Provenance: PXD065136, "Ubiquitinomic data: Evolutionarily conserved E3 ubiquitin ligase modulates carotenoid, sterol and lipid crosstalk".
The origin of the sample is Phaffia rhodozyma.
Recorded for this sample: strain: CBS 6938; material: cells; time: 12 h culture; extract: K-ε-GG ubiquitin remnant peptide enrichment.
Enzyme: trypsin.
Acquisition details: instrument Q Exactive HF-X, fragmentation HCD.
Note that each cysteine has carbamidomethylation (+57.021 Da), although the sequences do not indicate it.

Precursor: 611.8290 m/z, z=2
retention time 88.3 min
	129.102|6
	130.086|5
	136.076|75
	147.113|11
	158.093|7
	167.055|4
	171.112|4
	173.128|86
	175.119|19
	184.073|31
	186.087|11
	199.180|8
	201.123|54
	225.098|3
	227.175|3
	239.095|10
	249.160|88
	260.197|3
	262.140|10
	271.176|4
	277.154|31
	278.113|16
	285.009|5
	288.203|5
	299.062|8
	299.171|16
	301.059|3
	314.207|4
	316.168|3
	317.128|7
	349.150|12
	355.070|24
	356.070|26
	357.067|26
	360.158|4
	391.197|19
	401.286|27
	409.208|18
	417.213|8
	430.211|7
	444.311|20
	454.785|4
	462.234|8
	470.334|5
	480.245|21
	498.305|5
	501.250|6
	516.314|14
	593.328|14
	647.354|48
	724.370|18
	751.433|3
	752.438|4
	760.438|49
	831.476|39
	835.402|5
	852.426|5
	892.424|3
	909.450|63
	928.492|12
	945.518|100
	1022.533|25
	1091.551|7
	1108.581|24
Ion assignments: y(1)-H2O (129.102), y(1)-NH3 (130.086), y(1) (147.113), a(2) (173.128), b(2) (201.123), y(2) (262.140), int IGQ (299.171), b(3) (314.207), int MLA (316.168), int GQM (317.128), y(3)-H2O (391.197), y(3) (409.208), int IGQM (430.211), y(4)-H2O (462.234), y(4) (480.245), y(5) (593.328), y(6) (724.370), y(7)-NH3 (835.402), y(7) (852.426), y(8)-NH3 (892.424), y(8) (909.450), y(9) (1022.533)
Possible peptides:
- SLIGQMLAFDK - secure, 99%
Precursor mass error: +0.6 ppm; Explained intensity: 34%; Cleavages seen: 9 of 10; Observed mass: 1221.643 Da; Order not fixed by the main ion series: S1-L2